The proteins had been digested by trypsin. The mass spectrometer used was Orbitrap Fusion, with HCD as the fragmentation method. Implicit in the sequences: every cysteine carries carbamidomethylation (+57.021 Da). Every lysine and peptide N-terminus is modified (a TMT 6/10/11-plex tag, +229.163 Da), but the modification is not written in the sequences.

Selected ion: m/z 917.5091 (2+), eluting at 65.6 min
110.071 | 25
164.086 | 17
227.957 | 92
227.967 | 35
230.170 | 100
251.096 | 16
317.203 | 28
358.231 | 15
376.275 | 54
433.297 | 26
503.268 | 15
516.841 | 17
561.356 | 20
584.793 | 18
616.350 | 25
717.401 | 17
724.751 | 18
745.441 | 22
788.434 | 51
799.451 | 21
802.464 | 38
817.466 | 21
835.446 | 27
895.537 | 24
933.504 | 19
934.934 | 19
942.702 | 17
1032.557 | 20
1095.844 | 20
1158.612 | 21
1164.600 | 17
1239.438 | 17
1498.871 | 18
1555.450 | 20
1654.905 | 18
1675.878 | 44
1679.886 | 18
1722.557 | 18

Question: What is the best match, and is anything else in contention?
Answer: SGELTAIMGPSGAGK
Probability: 0.99

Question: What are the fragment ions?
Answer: 230.170 whole tag, 317.203 b1, 376.275 y1, 433.297 y2, 503.268 b3, 561.356 y4, 616.350 b4, 717.401 b5, 745.441 y6, 788.434 b6, 802.464 y7, 933.504 y8, 1032.557 b8

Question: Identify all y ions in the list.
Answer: y1, y2, y4, y6, y7 and y8.

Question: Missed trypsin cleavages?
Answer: No missed cleavages.

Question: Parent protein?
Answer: SD03967p (ABCG1, Q8T9E6), residues 140 to 154 (not unique: other genes encoding it, 5).